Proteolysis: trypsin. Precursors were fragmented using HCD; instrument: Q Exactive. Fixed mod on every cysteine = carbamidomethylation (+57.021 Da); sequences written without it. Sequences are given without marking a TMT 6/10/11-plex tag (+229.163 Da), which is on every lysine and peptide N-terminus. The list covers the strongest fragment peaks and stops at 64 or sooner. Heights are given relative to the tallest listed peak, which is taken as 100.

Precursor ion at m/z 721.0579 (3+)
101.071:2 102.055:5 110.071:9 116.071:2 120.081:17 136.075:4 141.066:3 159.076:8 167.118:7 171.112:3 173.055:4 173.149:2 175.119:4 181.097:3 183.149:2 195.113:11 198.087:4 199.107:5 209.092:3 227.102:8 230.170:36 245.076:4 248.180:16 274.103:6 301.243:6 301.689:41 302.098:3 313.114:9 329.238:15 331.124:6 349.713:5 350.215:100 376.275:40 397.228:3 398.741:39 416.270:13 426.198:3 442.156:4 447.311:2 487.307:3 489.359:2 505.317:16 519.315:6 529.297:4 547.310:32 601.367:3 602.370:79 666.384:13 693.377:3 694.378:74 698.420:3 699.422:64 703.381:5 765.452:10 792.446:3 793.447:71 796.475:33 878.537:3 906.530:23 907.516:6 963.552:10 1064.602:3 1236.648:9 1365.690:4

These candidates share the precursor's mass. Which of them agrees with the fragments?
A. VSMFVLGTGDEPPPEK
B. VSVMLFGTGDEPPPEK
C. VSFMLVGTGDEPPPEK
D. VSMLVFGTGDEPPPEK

VSMFVLGTGDEPPPEK, candidate A. How many b and y ions match? 18 for A, 15 for B, 16 for C and 16 for D.

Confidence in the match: near certain, 99%
Ion assignments:
102.055  imm. E
120.081  imm. F
141.066  int(GT-H2O)
159.076  int(GT)
167.118  int(PP-CO)
171.112  int(LG)
173.055  int(GD)
195.113  int(PP)
199.107  int(EP-CO)
209.092  int(EP-H2O)
227.102  int(EP)
230.170  cleaved tag
245.076  int(DE)
274.103  int(TGD)
301.243  a(1)
301.689  y(3)²⁺
302.098  int(GDE)
329.238  b(1)
331.124  int(GTGD)
350.215  y(4)²⁺
376.275  y(1)
398.741  y(5)²⁺
416.270  b(2)
487.307  y(2)-H2O
505.317  y(2)
519.315  a(3)
529.297  b(3)-H2O
547.310  b(3)
602.370  y(3)
666.384  a(4)
694.378  b(4)
699.422  y(4)
765.452  a(5)
793.447  b(5)
796.475  y(5)
878.537  a(6)
906.530  b(6)
963.552  b(7)
1064.602  b(8)
1236.648  b(10)
1365.690  b(11)